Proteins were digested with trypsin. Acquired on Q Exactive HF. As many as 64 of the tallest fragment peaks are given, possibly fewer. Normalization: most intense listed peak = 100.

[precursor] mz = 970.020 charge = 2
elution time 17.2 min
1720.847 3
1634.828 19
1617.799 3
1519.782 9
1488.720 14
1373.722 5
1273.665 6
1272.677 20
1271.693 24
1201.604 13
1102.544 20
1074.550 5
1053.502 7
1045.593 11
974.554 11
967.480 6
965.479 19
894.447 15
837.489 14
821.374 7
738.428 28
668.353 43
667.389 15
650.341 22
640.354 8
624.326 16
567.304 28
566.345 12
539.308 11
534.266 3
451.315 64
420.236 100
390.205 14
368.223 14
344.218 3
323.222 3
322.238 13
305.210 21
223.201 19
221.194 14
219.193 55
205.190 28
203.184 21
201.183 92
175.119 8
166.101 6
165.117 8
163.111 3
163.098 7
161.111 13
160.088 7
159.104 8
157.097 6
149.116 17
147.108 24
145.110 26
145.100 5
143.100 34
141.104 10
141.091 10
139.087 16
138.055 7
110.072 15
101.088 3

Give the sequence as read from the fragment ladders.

The precursor is at m/z 970.020, its charge is 2+, and its neutral mass is 1938.025 Da.

y ions read from the C-terminal end; the starting point is water plus a proton (19.018):
y1 451.315: +432.297 = K(+304.21)
y2 566.345: +115.030 = D
y3 667.389: +101.044 = T
y4 738.428: +71.039 = A
y5 837.489: +99.061 = V
y6 974.554: +137.065 = H
y7 1045.593: +71.039 = A
y9 1271.693: +226.100 = possibly E + P (order not shown)
Step from the final y ion to the whole peptide (MH+): 667.34 = a stretch of undetermined residues

The b series is read from the N-terminus and starts from a proton (1.007):
b1 420.236: +419.229 = D with the terminal +304.21
b2 567.304: +147.068 = F
b3 668.353: +101.049 = T
b5 894.447: +226.094 = possibly E + P (order not shown)
b6 965.479: +71.032 = A
b7 1102.544: +137.065 = H
b8 1201.604: +99.060 = V
b? 1488.720: +287.116 = possibly T + W (order not shown)
Subtracting water and the last b ion from MH+: 432.30 = K(+304.21)

Result: [iTRAQ8plex]-DFT(226.094 Da)AHVATDK[iTRAQ8plex], incomplete where a mass is shown.

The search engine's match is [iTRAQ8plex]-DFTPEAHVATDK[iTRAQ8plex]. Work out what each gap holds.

The gap of 226.094 is PE, calculated 226.095.
Peptide mass: 1938.031 Da (calculated).

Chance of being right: 0.99
Explained peaks: imm H (110.072) | tag ion (305.210) | b1 (420.236) | y1 (451.315) | PEAHV internal (534.266) | a2 (539.308) | y2 (566.345) | b2 (567.304) | a3 (640.354) | b3-H2O (650.341) | y3 (667.389) | b3 (668.353) | y4 (738.428) | y5 (837.489) | b5 (894.447) | b6 (965.479) | y6 (974.554) | y7 (1045.593) | a7 (1074.550) | b7 (1102.544) | b8 (1201.604) | y9 (1271.693) | b11 (1488.720) | y11 (1519.782)